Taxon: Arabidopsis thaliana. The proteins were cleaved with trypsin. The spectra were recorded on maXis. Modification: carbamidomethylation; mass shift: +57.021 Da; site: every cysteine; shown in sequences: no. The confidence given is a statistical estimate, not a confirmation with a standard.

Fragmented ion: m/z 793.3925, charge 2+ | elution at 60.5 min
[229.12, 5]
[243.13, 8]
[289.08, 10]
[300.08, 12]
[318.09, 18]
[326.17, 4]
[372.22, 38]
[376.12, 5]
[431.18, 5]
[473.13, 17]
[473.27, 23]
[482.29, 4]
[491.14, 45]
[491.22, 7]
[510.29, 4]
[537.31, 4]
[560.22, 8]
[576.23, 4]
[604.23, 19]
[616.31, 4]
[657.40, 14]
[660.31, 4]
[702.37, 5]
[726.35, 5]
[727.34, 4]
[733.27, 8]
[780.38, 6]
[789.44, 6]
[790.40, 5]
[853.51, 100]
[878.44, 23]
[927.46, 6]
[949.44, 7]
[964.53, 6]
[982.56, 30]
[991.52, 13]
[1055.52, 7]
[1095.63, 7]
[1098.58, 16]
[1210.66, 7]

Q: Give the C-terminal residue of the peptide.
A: K, that is, lysine.

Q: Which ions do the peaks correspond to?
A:
372.22 y3 +PQK
473.27 y4 +T
657.40 y6 +AL
853.51 y8 +PV
982.56 y9 +E
1095.63 y10 +L
1210.66 y11 +D
289.08 b2 +(+42.01)-MD
376.12 b3 +S
491.14 b4 +D
604.23 b5 +L
733.27 b6 +E
473.13 b4-H2O
576.23 a5
229.12 internal DL
243.13 internal LE
300.08 internal DSD-H2O
318.09 internal DSD
326.17 internal EPV
431.18 internal DSDL
482.29 internal PVALT

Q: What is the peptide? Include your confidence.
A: (+42.01)-MDSDLEPVALTPQK
Reliability: near certain
Runners-up: none found

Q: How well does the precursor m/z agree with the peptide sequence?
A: That is an error of 0.0 ppm, since the calculated m/z is 793.3925.